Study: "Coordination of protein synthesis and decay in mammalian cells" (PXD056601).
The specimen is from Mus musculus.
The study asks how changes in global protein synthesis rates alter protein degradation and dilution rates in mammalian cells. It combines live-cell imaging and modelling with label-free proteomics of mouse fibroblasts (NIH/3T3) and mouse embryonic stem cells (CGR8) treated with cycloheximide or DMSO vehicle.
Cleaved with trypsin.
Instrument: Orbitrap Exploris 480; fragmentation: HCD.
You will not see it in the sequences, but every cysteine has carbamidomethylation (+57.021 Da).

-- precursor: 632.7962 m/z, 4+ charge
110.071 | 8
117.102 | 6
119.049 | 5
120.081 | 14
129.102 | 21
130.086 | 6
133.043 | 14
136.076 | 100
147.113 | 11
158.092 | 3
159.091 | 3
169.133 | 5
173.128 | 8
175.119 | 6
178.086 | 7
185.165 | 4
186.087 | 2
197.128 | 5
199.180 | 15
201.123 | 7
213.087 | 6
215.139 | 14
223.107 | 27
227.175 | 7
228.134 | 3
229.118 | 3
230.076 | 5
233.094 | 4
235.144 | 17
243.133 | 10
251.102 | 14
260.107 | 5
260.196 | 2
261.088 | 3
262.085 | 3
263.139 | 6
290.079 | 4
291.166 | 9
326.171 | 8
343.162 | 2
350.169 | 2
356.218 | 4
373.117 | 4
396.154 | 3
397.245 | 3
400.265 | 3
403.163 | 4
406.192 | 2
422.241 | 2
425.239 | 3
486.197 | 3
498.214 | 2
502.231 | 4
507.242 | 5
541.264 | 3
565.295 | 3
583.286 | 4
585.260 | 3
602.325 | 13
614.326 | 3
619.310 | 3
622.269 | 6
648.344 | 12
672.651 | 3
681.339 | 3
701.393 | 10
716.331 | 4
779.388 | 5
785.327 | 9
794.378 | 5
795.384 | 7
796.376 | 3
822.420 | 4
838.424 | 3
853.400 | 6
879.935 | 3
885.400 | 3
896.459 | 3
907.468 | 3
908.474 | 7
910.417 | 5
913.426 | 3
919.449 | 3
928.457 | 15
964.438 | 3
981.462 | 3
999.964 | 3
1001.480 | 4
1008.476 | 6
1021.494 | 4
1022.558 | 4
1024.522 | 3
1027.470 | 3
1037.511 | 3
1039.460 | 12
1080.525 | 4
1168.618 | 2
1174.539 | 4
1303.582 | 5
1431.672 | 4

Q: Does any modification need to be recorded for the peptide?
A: None.

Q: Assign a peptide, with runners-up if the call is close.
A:
* YSYVCPDLVKEFNKYDTDGSK - 0.99

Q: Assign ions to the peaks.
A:
  120.081 imm(F)
  129.102 y1-H2O
  130.086 y1-NH3
  133.043 imm(C(cam))
  136.076 imm(Y)
  147.113 y1
  201.123 internal-DL-CO
  213.087 internal-PD
  223.107 a2
  229.118 internal-DL
  233.094 b2-H2O
  235.144 internal-YV-CO
  251.102 b2
  260.107 internal-VC
  263.139 internal-YV
  291.166 y3
  326.171 internal-PDL
  343.162 y9^3+
  350.169 internal-SYV
  373.117 internal-CPD
  396.154 b3-H2O
  406.192 y4
  425.239 internal-PDLV
  507.242 y5
  619.310 y16^3+
  622.269 y6
  672.651 y17^3+
  785.327 y7
  822.420 y14^2+
  879.935 y15^2+
  913.426 y8
  919.449 y16-H2O^2+
  928.457 y16^2+
  999.964 y17-NH3^2+
  1008.476 y17^2+
  1027.470 y9
  1174.539 y10
  1303.582 y11
  1431.672 y12

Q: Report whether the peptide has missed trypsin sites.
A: The chain stayed uncut after K10 and K14, which makes 2.

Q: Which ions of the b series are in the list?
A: b2.

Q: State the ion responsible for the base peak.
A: What appears at m/z 136.076 is imm(Y), namely the immonium ion of tyrosine.